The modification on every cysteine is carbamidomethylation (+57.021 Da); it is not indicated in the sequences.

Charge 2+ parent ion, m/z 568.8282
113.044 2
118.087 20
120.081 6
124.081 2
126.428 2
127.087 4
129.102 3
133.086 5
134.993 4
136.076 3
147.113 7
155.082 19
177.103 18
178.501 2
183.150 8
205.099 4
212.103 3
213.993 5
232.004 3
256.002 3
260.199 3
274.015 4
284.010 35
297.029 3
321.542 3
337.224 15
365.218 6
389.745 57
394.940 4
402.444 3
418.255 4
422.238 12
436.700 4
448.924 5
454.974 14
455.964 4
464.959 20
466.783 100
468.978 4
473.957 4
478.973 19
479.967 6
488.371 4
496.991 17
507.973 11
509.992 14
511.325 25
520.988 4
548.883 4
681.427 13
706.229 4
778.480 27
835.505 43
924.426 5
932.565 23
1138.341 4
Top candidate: GFPGPIGPPGLK
ID confidence: confident
Modifications: none | Elemental formula: C55H85N13O13 | Precursor error: +2.5 ppm | Bond coverage: 7 of 11 | From protein: Macrophage scavenger receptor types I and II (MSR1, P21757) | Location: 294-305 | Precursor neutral mass: 1135.642 Da | Order not fixed by the main ion series: G1-F2, I6-G7, P8-G10
Fragment annotation:
147.113	y1+
260.199	y2+
511.325	y5+
681.427	y7+
778.480	y8+
389.745	y8++
835.505	y9+
418.255	y9++
932.565	y10+
466.783	y10++
205.099	b2+
129.102	y1-H2O+
177.103	a2+
127.087	int. PG-CO
155.082	int. PG
365.218	int. PGPI
422.238	int. PGPIG
120.081	immonium F

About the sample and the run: Sample source (organism): Homo sapiens. Digestion of the proteins employed trypsin. Fragmentation by HCD.